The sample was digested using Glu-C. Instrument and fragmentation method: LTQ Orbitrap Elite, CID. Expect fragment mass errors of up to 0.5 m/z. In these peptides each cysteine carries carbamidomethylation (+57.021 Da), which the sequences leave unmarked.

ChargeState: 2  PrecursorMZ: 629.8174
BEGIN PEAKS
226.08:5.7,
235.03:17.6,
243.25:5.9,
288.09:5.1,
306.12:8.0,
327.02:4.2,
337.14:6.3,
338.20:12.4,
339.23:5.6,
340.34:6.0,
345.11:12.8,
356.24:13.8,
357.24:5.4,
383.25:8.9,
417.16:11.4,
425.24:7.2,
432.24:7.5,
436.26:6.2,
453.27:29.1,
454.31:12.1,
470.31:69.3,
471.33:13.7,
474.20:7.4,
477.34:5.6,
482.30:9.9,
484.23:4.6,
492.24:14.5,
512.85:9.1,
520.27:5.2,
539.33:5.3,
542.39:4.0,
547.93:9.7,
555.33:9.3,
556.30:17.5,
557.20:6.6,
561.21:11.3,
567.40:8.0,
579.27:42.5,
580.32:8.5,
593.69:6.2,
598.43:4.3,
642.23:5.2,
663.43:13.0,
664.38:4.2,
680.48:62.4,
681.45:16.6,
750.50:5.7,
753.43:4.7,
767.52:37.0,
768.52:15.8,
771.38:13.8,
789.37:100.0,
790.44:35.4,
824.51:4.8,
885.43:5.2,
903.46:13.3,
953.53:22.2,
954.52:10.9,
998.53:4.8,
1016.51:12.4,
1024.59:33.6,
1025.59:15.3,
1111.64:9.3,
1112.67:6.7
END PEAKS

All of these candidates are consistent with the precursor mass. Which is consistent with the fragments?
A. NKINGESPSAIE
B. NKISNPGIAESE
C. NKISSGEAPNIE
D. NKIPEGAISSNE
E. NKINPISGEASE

(E)
Matching b and y ions: 9 for A, 12 for B, 7 for C, 8 for D and 21 for E.

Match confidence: 99%
Identified fragments: b2-NH3 226.08, y2 235.03, b2 243.25, y3-H2O 288.09, y3 306.12, b3-H2O 338.20, b3 356.24, y4-H2O 417.16, b4-NH3 453.27, b4-NH3 isotope 454.31, b4 470.31, b4 isotope 471.33, y5-H2O 474.20, y5 492.24, b10^2+ 512.85, a5 539.33, b11^2+ 556.30, y6-H2O 561.21, b5 567.40, y6 579.27, y6 isotope 580.32, b6-NH3 663.43, b6-NH3 isotope 664.38, b6 680.48, b6 isotope 681.45, b7-NH3 750.50, b7 767.52, b7 isotope 768.52, y8-H2O 771.38, y8 789.37, y8 isotope 790.44, b8 824.51, y9-H2O 885.43, y9 903.46, b9 953.53, b9 isotope 954.52, y10-H2O 998.53, y10 1016.51, b10 1024.59, b10 isotope 1025.59, b11 1111.64, b11 isotope 1112.67